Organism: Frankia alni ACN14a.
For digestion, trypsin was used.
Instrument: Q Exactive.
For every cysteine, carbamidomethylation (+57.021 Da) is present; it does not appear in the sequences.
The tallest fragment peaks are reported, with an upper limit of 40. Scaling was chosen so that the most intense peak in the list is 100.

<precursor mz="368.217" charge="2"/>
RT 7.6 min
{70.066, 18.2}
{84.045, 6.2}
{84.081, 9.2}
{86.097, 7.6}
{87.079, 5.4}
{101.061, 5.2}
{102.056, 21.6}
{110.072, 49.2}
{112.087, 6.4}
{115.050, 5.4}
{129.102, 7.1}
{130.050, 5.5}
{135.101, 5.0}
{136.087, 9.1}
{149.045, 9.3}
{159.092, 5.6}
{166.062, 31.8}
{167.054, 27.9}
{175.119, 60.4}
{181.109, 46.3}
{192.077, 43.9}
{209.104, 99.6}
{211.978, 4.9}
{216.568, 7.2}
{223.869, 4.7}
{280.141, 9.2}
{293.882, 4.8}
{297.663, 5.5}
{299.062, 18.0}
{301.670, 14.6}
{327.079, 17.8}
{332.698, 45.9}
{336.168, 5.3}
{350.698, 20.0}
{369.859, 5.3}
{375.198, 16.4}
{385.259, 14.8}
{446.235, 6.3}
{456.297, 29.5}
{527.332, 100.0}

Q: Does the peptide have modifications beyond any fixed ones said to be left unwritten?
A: No reportable modification.

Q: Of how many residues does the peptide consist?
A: 7 residues in total.

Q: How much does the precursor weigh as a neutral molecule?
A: The expression (m/z − 1.00728) × 2 evaluates to 734.419 Da.

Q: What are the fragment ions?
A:
70.066: imm. P
86.097: imm. L/I
110.072: imm. H
112.087: imm. R-NH3
175.119: y1
181.109: a2
209.104: b2
280.141: b3
332.698: y6++
385.259: y3
456.297: y4
527.332: y5

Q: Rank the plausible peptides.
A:
  AHAAPLR (0.99)

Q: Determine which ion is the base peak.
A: The signal at m/z 527.332 is annotated y5: the last 5 residues (AAPLR), charge 1+.

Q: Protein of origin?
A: Anthranilate phosphoribosyltransferase (trpD, Q0RFI3), residues 65 to 71.

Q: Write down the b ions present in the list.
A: b2 and b3.

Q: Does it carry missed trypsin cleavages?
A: The peptide contains none.